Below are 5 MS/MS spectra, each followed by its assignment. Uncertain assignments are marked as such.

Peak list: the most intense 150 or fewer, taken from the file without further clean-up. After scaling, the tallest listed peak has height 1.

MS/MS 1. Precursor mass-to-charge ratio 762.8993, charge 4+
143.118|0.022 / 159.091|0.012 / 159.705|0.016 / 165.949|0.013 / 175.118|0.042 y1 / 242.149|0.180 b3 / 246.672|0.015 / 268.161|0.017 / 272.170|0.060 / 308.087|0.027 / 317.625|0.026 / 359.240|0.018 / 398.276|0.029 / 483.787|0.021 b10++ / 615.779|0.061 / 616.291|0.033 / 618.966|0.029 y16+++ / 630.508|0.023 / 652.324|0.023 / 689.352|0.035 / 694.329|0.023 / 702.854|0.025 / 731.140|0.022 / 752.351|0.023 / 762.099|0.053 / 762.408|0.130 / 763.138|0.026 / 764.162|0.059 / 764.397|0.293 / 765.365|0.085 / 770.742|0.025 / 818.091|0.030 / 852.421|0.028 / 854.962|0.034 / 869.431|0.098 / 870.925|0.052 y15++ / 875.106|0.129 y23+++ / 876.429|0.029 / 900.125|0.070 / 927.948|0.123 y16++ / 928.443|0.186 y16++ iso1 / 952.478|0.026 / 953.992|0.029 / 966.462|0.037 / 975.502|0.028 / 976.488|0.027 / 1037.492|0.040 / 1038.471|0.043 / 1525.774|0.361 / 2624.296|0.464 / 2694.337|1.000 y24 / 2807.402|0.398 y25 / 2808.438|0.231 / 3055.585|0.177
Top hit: AGLLAGDRLVEVNGEN[Deamidated]VEKETHQQVVSR
Probability correct: 0.45
Next best: AGLLAGDRLVEVNGENVEKETHQ[Deamidated]QVVSR (0.15); AGLLAGDRLVEVNGENVEKETHQQ[Deamidated]VVSR (0.10); AGLLAGDRLVEVN[Deamidated]GENVEKETHQQVVSR (0.10)
The doubt is over which residue is modified.

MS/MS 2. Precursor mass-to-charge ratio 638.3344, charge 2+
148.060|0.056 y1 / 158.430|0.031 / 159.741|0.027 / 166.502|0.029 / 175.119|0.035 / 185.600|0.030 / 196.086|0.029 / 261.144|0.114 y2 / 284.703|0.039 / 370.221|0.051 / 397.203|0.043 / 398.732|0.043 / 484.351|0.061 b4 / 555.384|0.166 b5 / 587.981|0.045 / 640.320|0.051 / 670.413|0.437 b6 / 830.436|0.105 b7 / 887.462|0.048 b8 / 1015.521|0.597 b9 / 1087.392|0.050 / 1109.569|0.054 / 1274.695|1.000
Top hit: K[Dimethyl]ITIADC[Carbamidomethyl]GQLE
Probability correct: 0.80
Next best: n/a

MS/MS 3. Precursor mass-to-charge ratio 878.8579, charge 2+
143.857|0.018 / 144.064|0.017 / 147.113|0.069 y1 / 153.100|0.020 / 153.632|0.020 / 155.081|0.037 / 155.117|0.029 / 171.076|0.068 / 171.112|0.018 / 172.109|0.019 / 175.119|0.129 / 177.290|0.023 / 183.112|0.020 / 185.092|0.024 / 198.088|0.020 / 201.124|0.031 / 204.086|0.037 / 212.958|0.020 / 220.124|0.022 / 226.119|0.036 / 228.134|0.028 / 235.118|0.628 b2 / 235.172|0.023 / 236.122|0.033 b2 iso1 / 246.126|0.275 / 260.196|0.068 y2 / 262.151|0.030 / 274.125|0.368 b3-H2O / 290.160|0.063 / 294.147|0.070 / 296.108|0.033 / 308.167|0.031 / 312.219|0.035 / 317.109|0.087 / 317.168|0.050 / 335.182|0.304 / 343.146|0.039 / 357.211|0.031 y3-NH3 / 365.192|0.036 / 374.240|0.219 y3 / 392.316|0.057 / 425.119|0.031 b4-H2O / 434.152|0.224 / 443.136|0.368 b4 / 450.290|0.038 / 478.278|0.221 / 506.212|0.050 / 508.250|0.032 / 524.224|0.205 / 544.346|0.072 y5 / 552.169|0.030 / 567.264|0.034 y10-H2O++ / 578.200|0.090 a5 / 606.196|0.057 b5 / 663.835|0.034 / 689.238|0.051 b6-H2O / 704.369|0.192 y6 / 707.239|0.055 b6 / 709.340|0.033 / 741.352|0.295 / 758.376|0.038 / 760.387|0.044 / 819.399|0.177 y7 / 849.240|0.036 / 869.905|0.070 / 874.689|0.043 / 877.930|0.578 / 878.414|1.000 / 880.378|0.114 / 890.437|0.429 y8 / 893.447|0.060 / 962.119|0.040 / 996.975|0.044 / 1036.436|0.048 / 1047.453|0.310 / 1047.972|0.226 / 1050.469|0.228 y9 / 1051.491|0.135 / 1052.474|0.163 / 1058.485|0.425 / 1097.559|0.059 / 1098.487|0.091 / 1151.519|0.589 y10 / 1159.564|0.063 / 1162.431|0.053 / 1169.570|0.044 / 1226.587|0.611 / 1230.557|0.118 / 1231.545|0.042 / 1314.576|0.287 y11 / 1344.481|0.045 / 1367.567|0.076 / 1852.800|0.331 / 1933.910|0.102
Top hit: HPGC[Trioxidation]YTC[Carbamidomethyl]ADC[Carbamidomethyl]GLNLK
Probability correct: 0.90
Next best: n/a

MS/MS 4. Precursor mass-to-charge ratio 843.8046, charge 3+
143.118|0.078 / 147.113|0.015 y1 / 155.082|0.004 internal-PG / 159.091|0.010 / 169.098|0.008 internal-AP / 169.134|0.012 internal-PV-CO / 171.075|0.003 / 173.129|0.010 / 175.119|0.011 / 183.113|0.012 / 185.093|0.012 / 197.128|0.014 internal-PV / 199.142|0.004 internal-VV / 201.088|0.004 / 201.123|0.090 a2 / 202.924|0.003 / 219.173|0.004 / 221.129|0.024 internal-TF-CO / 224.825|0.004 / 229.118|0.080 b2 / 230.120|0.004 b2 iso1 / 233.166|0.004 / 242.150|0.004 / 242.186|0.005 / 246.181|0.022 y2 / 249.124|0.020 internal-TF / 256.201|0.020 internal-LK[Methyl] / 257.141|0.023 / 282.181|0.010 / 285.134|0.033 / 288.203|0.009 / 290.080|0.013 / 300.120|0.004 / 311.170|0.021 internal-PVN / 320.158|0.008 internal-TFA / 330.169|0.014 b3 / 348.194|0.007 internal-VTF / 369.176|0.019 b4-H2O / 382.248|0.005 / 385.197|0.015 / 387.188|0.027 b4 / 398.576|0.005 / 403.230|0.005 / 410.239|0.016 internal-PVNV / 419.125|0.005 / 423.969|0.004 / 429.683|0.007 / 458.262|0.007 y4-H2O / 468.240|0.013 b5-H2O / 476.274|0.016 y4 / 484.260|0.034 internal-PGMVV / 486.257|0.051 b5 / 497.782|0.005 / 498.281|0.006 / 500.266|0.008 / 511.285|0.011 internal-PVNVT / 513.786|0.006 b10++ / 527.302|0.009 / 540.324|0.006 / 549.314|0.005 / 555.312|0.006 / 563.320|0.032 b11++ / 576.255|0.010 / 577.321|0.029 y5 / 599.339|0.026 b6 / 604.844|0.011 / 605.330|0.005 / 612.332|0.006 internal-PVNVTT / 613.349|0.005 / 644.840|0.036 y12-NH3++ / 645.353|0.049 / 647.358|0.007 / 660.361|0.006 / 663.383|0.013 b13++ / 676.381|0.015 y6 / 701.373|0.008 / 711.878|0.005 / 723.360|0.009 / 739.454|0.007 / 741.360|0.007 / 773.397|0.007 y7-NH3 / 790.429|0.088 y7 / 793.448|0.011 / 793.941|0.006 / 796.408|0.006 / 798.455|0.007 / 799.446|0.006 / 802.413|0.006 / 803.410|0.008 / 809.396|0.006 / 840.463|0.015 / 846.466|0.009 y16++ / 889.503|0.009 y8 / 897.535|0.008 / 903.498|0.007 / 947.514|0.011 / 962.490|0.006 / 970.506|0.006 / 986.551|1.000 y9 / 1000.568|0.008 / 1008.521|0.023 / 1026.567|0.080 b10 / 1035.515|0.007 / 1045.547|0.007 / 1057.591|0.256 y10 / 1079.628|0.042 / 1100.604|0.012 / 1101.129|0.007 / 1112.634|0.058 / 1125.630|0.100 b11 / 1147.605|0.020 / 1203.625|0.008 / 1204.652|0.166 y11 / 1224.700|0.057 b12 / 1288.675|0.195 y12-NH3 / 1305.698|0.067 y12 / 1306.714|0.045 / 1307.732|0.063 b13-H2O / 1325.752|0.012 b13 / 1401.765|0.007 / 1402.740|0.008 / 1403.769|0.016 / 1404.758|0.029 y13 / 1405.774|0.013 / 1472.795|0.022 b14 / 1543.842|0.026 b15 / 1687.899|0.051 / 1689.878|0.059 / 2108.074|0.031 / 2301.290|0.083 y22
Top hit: VETGVLK[Methyl]PGMVVTFAPVNVTTEVK
Probability correct: 0.85
Next best: n/a

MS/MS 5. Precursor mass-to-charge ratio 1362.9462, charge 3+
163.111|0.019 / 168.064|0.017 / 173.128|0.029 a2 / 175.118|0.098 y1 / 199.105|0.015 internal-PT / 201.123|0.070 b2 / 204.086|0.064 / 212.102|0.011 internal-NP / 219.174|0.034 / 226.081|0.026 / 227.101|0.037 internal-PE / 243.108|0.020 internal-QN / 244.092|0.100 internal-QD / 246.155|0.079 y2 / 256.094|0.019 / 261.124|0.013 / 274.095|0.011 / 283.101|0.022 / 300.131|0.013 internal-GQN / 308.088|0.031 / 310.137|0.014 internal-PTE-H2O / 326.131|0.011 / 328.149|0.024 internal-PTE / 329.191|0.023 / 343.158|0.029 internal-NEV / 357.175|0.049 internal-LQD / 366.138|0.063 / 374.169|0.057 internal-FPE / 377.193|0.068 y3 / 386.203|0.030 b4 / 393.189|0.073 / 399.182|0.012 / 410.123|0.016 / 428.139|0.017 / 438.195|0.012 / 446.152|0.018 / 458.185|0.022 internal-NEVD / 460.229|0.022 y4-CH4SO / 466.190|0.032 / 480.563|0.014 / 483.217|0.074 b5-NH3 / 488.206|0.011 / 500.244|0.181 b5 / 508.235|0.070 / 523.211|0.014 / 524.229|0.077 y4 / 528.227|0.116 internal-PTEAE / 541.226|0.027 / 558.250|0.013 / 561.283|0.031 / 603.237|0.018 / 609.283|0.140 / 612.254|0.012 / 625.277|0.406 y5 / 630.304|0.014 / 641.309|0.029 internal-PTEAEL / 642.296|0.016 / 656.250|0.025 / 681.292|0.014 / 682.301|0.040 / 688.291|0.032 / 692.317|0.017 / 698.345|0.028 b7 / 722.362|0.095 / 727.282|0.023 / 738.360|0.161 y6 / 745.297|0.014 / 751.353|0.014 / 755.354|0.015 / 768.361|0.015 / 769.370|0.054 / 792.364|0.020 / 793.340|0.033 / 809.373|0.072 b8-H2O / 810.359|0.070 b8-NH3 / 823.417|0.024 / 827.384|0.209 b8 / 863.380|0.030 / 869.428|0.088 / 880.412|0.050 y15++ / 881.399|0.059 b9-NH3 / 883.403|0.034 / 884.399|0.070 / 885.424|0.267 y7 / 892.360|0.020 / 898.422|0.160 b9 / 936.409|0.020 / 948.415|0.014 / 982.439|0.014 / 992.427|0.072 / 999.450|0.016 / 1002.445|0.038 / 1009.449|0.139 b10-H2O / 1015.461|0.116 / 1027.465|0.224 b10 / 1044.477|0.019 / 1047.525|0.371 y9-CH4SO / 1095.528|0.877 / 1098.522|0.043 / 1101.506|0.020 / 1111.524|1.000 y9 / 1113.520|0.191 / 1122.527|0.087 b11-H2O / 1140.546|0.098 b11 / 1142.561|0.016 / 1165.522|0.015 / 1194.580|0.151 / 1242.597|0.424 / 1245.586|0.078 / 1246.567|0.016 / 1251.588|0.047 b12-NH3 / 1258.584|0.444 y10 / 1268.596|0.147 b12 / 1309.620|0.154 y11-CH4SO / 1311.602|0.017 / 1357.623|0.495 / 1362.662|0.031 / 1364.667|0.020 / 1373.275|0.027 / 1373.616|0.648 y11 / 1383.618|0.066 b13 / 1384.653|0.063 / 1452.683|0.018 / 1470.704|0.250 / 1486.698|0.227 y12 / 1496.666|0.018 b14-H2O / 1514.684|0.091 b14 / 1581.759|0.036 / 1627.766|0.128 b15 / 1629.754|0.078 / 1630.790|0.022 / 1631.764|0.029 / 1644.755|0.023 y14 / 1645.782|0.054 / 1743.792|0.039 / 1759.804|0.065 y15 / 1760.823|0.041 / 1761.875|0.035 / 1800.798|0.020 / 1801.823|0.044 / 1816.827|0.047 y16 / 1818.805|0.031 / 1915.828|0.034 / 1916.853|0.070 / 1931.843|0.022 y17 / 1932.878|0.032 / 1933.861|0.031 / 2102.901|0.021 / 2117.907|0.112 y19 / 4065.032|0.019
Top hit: SLGQNPTEAELQDMINEVDADGN[Deamidated]GTIDFPEFLTM[Oxidation]MAR
Probability correct: 0.90
Next best: n/a

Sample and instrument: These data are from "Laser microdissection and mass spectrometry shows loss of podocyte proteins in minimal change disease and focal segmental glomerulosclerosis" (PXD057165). The sample was taken from Homo sapiens. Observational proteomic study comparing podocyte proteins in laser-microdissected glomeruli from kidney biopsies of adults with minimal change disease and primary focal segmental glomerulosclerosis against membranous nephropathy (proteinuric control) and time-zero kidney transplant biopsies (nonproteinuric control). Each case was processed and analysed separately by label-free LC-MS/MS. The digest was prepared with trypsin. Acquisition instrument: Q Exactive.